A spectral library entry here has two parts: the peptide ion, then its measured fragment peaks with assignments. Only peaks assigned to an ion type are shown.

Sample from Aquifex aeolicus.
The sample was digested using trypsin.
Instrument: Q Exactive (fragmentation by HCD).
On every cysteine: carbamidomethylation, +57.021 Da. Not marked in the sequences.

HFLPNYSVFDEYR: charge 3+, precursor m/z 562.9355
[729.319, 100] (y5)
[609.309, 78] (b5)
[828.392, 50] (y6)
[398.217, 44] (b3)
[582.251, 41] (y4)
[380.207, 32] (b3-H2O)
[285.132, 30] (b2)
[915.420, 29] (y7)
[467.224, 25] (y3)
[338.181, 24] (y2)
[841.391, 18] (b7-H2O)
[175.119, 18] (y1)
Match confidence: confident